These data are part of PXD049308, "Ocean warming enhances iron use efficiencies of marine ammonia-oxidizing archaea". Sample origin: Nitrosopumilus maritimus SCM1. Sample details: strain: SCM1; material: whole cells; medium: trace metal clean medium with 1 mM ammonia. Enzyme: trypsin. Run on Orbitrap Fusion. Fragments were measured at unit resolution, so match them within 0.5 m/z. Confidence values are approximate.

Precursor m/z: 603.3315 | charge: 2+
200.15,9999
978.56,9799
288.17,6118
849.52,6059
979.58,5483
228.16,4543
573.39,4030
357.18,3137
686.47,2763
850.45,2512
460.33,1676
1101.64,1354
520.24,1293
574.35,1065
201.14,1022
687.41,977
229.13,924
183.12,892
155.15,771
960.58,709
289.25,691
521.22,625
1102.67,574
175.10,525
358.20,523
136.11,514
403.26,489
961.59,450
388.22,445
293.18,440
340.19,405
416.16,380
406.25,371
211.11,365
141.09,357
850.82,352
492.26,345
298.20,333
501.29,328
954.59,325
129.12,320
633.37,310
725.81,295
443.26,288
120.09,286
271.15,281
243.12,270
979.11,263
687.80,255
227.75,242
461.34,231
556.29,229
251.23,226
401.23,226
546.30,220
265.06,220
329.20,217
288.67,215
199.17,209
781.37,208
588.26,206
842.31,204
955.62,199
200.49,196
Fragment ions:
136.11 Imm-Y
175.10 y1
200.15 a2
211.11 b2-NH3
228.16 b2
271.15 y2-NH3
288.17 y2
329.20 a3
340.19 b3-NH3
357.18 b3
358.20 b3 isotope
403.26 y3
443.26 y4-NH3
460.33 y4
461.34 y4 isotope
492.26 a4
520.24 b4
546.30 y9++
556.29 y5-NH3
573.39 y5
574.35 y5 isotope
633.37 b5
686.47 y6
687.41 y6 isotope
849.52 y7
850.45 y7 isotope
960.58 y8-H2O
978.56 y8
ID: NIEYIIGDIR
Probability: 99%
Lower-ranked matches: none
Modifications: none; Monoisotopic mass: 1204.6452 Da; Precursor mass error: +2.7 ppm; Intensity explained: 75%; Cleavages seen: 9 of 9; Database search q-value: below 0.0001; Protein: Polysaccharide biosynthesis protein CapD (Nmar_0117, A9A156); Location: 57-66